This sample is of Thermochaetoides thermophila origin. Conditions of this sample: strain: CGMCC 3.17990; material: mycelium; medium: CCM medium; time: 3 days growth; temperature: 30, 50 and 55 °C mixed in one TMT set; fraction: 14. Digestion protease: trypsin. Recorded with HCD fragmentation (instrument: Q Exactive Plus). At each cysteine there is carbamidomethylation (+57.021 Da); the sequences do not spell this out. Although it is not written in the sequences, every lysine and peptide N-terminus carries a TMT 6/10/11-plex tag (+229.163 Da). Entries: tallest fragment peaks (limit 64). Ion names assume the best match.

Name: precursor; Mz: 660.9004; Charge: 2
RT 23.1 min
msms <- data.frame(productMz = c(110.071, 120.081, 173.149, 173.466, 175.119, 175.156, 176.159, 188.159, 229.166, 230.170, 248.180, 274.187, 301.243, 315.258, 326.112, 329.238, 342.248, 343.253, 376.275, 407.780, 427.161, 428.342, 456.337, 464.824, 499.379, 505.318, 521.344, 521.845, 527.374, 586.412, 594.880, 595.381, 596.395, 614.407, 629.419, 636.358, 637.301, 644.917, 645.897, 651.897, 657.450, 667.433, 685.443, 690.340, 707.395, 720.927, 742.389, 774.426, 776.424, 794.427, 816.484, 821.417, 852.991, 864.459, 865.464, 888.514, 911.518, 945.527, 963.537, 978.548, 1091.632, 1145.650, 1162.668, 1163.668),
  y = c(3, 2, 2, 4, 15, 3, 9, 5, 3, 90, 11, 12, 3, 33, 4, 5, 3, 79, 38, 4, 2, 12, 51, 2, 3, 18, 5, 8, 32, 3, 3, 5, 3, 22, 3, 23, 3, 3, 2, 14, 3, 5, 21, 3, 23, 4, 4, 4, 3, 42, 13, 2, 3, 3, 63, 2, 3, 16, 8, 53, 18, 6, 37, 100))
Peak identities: 376.275: y1, 505.318: y2, 636.358: y3, 707.395: y4, 794.427: y5, 865.464: y6, 978.548: y7, 343.253: b1, 456.337: b2, 527.374: b3, 614.407: b4, 685.443: b5, 816.484: b6, 945.527: b7, 596.395: b4-18, 667.433: b5-18, 315.258: a1, 428.342: a2, 499.379: a3, 586.412: a4, 657.450: a5, 651.897: parent-18(2+), 230.170: intact tag
Hits:
1. LIASAMEK [0.99]
Modifications: only the fixed ones
Monoisotopic mass: 1319.7889 Da
Precursor error: -2.0 ppm
Bond coverage: 7 of 7
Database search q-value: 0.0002
Species: Chaetomium thermophilum
Neutral mass: 1319.786 Da